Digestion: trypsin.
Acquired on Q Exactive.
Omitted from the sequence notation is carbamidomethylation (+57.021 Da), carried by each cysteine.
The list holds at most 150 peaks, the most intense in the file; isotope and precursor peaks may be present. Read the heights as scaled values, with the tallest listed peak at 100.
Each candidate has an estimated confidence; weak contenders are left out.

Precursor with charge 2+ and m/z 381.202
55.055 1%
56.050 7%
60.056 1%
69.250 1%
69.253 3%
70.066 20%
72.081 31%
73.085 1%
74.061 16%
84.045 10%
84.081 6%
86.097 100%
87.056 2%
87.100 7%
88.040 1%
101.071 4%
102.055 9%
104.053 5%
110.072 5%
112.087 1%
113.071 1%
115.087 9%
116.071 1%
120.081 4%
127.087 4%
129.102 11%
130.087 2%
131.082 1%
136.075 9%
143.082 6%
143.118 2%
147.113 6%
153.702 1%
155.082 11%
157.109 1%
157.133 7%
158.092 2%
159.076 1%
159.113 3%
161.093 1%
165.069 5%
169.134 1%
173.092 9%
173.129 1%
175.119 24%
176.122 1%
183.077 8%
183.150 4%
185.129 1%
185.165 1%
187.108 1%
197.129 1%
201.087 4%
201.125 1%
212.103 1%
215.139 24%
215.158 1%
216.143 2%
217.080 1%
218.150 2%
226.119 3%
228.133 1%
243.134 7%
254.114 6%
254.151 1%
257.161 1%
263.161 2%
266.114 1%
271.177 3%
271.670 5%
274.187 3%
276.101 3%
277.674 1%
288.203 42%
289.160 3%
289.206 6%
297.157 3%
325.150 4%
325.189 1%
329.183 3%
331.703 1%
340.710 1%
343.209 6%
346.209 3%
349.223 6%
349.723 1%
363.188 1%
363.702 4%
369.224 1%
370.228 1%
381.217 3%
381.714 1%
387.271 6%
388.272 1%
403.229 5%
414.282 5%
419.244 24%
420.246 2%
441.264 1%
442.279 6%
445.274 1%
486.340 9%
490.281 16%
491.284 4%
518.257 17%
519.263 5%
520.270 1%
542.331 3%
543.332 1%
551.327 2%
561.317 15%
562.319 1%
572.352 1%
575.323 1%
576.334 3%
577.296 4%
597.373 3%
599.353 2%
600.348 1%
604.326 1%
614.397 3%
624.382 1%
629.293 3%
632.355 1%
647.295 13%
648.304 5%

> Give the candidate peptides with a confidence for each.
EAAAMIR
ID confidence: 0.99

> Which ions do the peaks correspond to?
84.045 is immonium E-18, 86.097 is immonium L/I, 87.100 is immonium L/I isotope, 102.055 is a1, 104.053 is immonium M, 112.087 is immonium R-17, 115.087 is internal AA-28, 143.082 is internal AA, 157.109 is y1-18, 158.092 is y1-17, 173.092 is a2, 175.119 is y1, 176.122 is y1 isotope, 183.077 is b2-18, 201.087 is b2, 254.114 is b3-18, 271.177 is y2-17, 288.203 is y2, 289.206 is y2 isotope, 325.150 is b4-18, 419.244 is y3, 420.246 is y3 isotope, 490.281 is y4, 491.284 is y4 isotope, 561.317 is y5, 562.319 is y5 isotope, 632.355 is y6

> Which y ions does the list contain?
y1, y2, y3, y4, y5 and y6.

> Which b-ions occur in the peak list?
b2.